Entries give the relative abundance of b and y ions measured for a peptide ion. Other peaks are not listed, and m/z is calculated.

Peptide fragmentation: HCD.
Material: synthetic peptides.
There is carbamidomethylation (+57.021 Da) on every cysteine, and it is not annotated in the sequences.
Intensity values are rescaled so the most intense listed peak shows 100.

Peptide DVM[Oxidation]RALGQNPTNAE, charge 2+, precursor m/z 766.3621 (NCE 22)
148.060 | 2% [y1]; 219.098 | 9% [y2]; 333.140 | 14% [y3];
362.138 | 2% [b3]; 434.188 | 1% [y4]; 501.245 | 5% [b9 2+];
518.239 | 3% [b4]; 531.241 | 60% [y5]; 549.772 | 3% [b10 2+];
589.276 | 10% [b5]; 600.296 | 9% [b11 2+]; 645.284 | 25% [y6];
657.317 | 19% [b12 2+]; 659.314 | 3% [y12 2+]; 692.836 | 100% [b13 2+];
702.360 | 42% [b6]; 759.382 | 6% [b7]; 773.342 | 2% [y7];
830.364 | 14% [y8]; 887.440 | 26% [b8]; 943.448 | 4% [y9];
1001.483 | 47% [b9]; 1199.584 | 9% [b11]; 1313.627 | 3% [b12]

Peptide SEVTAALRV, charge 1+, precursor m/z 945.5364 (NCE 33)
217.082 | 45% [b2]; 274.187 | 23% [y2]; 316.150 | 38% [b3];
387.271 | 12% [y3]; 417.198 | 29% [b4]; 458.309 | 10% [y4];
488.235 | 41% [b5]; 529.346 | 15% [y5]; 559.272 | 60% [b6];
630.393 | 25% [y6]; 672.356 | 12% [b7]; 729.462 | 100% [y7];
828.457 | 55% [b8]

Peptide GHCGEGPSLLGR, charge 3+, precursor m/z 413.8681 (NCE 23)
173.116 | 4% [y3 2+]; 175.119 | 4% [y1]; 178.063 | 2% [b3 2+];
195.088 | 11% [b2]; 229.658 | 7% [y4 2+]; 232.140 | 46% [y2];
271.095 | 2% [b5 2+]; 299.606 | 5% [b6 2+]; 321.700 | 44% [y6 2+];
345.224 | 100% [y3]; 348.132 | 14% [b7 2+]; 350.211 | 9% [y7 2+];
355.118 | 5% [b3]; 391.648 | 13% [b8 2+]; 412.140 | 5% [b4];
448.190 | 7% [b9 2+]; 458.309 | 46% [y4]; 504.732 | 1% [b10 2+];
523.258 | 1% [y10 2+]; 541.182 | 21% [b5]; 545.341 | 64% [y5];
598.204 | 58% [b6]; 642.393 | 10% [y6]; 699.415 | 4% [y7];
782.289 | 17% [b8]; 895.373 | 9% [b9]

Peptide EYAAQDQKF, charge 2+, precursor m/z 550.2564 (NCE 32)
166.086 | 32% [y1]; 293.113 | 39% [b2]; 294.181 | 54% [y2];
364.150 | 13% [b3]; 422.240 | 26% [y3]; 537.267 | 42% [y4];
665.325 | 47% [y5]; 736.362 | 80% [y6]; 807.400 | 100% [y7]

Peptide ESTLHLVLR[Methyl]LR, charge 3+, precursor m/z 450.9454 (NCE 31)
175.119 | 9% [y1]; 217.082 | 2% [b2]; 286.206 | 2% [y4 2+];
288.203 | 5% [y2]; 335.740 | 10% [y5 2+]; 392.282 | 46% [y6 2+];
460.811 | 100% [y7 2+]; 517.353 | 38% [y8 2+]; 567.877 | 38% [y9 2+];
611.393 | 26% [y10 2+]; 783.556 | 2% [y6]

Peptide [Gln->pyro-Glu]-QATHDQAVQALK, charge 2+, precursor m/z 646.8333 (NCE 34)
147.113 | 53% [y1]; 183.076 | 1% [b2]; 260.197 | 39% [y2];
284.124 | 2% [b3]; 331.234 | 29% [y3]; 332.638 | 2% [b6 2+];
368.156 | 10% [b7 2+]; 417.691 | 23% [b8 2+]; 421.183 | 26% [b4];
459.293 | 18% [y4]; 481.720 | 10% [b9 2+]; 505.275 | 35% [y9 2+];
517.239 | 11% [b10 2+]; 536.210 | 41% [b5]; 555.799 | 11% [y10 2+];
558.361 | 11% [y5]; 591.317 | 1% [y11 2+]; 629.398 | 13% [y6];
664.269 | 49% [b6]; 735.306 | 100% [b7]; 757.457 | 15% [y7];
834.374 | 76% [b8]; 872.484 | 36% [y8]; 962.433 | 49% [b9];
1009.543 | 4% [y9]; 1033.470 | 52% [b10]; 1146.554 | 8% [b11]

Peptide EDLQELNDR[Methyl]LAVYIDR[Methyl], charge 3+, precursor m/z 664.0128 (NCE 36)
189.135 | 52% [y1]; 245.077 | 30% [b2]; 304.162 | 2% [y2];
358.161 | 3% [b3]; 417.246 | 7% [y3]; 486.219 | 2% [b4];
517.311 | 38% [y8 2+]; 574.825 | 9% [y9 2+]; 580.309 | 23% [y4];
631.846 | 38% [y10 2+]; 679.377 | 18% [y5]; 688.388 | 66% [y11 2+];
750.414 | 20% [y6]; 752.910 | 100% [y12 2+]; 816.939 | 50% [y13 2+];
863.499 | 14% [y7]; 873.481 | 22% [y14 2+]; 930.994 | 6% [y15 2+]

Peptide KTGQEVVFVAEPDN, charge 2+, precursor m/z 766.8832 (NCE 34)
133.061 | 6% [y1]; 248.088 | 22% [y2]; 345.140 | 100% [y3];
415.230 | 1% [b4]; 474.183 | 2% [y4]; 544.273 | 4% [b5];
643.341 | 9% [b6]; 742.409 | 12% [b7]; 889.478 | 11% [b8];
988.546 | 7% [b9]; 1059.583 | 4% [b10]; 1188.626 | 6% [b11]